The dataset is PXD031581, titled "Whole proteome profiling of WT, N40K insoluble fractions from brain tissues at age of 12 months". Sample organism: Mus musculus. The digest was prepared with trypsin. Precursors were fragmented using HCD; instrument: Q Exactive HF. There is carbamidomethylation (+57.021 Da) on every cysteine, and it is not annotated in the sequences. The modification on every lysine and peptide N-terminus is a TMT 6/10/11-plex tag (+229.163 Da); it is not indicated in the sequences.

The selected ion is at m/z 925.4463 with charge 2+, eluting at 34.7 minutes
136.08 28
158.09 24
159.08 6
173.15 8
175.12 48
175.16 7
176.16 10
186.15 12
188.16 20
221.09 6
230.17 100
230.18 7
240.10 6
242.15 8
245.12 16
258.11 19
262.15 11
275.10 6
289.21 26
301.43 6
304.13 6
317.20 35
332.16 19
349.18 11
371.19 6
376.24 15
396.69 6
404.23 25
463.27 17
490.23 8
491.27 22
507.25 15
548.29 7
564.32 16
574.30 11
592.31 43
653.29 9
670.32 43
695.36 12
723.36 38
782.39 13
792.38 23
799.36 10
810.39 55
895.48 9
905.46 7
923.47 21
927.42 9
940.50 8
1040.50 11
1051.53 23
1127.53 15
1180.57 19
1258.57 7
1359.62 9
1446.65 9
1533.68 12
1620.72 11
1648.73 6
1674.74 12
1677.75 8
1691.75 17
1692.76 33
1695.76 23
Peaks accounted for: 175.12 is y1 | 262.15 is y2 | 349.18 is y3 | 507.25 is y5 | 670.32 is y6 | 799.36 is y7 | 927.42 is y8 | 1040.50 is y9 | 1127.53 is y10 | 1258.57 is y11 | 1359.62 is y12 | 1446.65 is y13 | 1533.68 is y14 | 317.20 is b1 | 404.23 is b2 | 491.27 is b3 | 592.31 is b4 | 723.36 is b5 | 810.39 is b6 | 923.47 is b7 | 1051.53 is b8 | 1180.57 is b9 | 158.09 is y1-NH3 | 245.12 is y2-NH3 | 332.16 is y3-NH3 | 490.23 is y5-NH3 | 653.29 is y6-NH3 | 574.30 is b4-H2O | 792.38 is b6-H2O | 905.46 is b7-H2O | 289.21 is a1 | 376.24 is a2 | 463.27 is a3 | 564.32 is a4 | 695.36 is a5 | 782.39 is a6 | 895.48 is a7 | 159.08 is int(GT) | 221.09 is int(YG) | 240.10 is int(QE-H2O) | 242.15 is int(LQ) | 258.11 is int(QE) | 371.19 is int(LQE) | 136.08 is Imm-Y | 230.17 is intact tag
Proposed sequence: SSSTMSLQEYGTSSR, almost certain, 99%
Modifications: only the fixed ones
Formula: C72[13C]4H125N20[15N]O30S
Matched intensity: 81%
Bond coverage: 13 of 14
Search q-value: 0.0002
Protein's organism: Mus musculus